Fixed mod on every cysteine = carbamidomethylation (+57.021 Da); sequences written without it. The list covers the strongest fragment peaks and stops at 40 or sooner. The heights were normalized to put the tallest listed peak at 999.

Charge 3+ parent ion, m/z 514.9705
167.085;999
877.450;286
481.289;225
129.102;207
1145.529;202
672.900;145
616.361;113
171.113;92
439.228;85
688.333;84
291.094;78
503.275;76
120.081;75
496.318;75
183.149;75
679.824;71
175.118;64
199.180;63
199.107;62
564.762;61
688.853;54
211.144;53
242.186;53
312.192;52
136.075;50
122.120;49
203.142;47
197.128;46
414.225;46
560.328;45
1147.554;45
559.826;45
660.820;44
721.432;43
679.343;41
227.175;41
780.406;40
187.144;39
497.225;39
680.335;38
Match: TPLILKPFGNSISR - 0.99
Chemical formula: C71H119N19O19; Precursor mass error: -2.1 ppm; Intensity explained: 36%; Cleavages seen: 8 of 13; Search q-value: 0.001; Residues the ladder does not order: F8-S13
Assigned peaks:
mz,ion
175.12,y1+
780.41,y7+
877.45,y8+
439.23,y8++
503.28,y9++
559.83,y10++
616.36,y11++
672.90,y12++
721.43,y13++
481.29,y13+++
199.11,b2+
312.19,b3+
171.11,a2+
120.08,Imm-F
560.33,y10++ isotope

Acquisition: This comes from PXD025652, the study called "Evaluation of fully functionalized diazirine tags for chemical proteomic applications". This one is from Homo sapiens. The enzyme used for digestion was trypsin. The measurements used Orbitrap Fusion Lumos as the mass spectrometer and HCD for fragmentation.